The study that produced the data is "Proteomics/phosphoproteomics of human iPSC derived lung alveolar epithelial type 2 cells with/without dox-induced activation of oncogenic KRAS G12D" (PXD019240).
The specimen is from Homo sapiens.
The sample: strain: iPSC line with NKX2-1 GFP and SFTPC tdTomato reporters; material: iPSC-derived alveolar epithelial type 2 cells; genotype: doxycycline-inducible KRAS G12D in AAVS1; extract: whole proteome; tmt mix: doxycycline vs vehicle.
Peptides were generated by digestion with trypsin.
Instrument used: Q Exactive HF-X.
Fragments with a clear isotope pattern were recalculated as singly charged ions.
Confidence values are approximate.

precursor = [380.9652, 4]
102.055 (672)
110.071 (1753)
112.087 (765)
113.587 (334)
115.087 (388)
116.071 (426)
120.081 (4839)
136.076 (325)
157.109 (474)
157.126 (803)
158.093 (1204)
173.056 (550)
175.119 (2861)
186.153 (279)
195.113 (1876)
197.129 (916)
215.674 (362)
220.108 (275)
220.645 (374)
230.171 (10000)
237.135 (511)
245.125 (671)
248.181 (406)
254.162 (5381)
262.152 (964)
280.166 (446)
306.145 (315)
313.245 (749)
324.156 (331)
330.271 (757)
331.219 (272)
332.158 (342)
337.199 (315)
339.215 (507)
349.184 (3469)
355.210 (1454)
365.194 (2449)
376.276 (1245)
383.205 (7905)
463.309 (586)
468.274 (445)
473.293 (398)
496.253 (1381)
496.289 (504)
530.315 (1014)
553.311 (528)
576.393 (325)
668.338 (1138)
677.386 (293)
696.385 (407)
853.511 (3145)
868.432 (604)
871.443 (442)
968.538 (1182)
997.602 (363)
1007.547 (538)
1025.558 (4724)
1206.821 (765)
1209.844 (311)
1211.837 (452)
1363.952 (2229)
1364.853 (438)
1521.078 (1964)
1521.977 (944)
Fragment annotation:
y1 175.119
y2 262.152
y3 349.184
y4 496.253
y5 853.511
y6 968.538
y7 1025.558
b2 254.162
b3 383.205
b4 496.289
b5 553.311
b6 668.338
y1-H2O 157.109
y1-NH3 158.093
y2-NH3 245.125
y3-NH3 332.158
y7-H2O 1007.547
b2-NH3 237.135
b3-H2O 365.194
a3 355.210
int(GD) 173.056
int(DK[TMT6plex]) 473.293
int(GDK[TMT6plex]) 530.315
int(GDK[TMT6plex]F) 677.386
immonium E 102.055
immonium R-NH3 112.087
immonium F 120.081
cleaved tag 230.171
Best match: RPEIGDK[TMT6plex]FSSR (confident, 99%)
Theoretical neutral mass: 1519.8310 Da; Mass error: +0.5 ppm; Cleavages seen: 9 of 10; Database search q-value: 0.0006; Source protein: DNA-directed RNA polymerase III subunit RPC2 (POLR3B, Q9NW08); Position in protein: 890-900; Measured neutral mass: 1519.832 Da